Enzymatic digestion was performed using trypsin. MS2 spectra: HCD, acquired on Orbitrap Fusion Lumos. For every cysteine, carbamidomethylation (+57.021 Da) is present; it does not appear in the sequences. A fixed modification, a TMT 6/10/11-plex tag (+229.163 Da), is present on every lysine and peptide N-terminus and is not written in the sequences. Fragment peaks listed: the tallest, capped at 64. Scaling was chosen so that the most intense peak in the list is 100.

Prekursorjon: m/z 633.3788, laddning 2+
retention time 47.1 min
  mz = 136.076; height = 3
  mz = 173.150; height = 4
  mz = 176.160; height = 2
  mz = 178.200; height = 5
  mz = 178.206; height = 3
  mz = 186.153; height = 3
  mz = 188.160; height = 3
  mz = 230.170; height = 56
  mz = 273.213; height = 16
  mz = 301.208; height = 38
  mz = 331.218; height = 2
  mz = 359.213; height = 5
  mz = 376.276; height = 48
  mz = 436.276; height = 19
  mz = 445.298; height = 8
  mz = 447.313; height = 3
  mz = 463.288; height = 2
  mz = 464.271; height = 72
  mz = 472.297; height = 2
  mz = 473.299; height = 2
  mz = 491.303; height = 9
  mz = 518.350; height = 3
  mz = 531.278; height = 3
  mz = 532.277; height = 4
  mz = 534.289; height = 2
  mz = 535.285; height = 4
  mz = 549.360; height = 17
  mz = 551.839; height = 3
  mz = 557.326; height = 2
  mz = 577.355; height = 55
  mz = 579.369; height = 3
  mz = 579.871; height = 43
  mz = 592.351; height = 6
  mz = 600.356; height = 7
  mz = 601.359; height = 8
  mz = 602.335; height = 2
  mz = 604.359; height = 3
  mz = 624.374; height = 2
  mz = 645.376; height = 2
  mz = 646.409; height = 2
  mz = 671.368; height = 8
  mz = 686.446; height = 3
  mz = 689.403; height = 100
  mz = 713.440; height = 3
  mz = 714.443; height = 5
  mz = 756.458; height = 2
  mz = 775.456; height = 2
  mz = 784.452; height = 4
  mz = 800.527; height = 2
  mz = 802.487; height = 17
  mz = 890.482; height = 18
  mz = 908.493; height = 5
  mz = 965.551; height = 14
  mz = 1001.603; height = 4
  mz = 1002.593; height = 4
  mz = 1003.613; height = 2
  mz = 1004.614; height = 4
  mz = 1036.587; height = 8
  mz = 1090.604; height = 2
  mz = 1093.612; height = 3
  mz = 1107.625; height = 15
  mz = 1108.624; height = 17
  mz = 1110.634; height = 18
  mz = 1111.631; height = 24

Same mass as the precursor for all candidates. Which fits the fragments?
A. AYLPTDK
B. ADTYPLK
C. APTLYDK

Best fit: A
Matched b and y ions by option: 11 for A, 4 for B and 6 for C.

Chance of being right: 0.99
Assignments: 376.276 y1; 491.303 y2; 592.351 y3; 689.403 y4; 802.487 y5; 965.551 y6; 301.208 b1; 464.271 b2; 577.355 b3; 775.456 b5; 890.482 b6; 273.213 a1; 436.276 a2; 549.360 a3; 624.374 parent-H2O²⁺; 136.076 Y immonium; 230.170 tag ion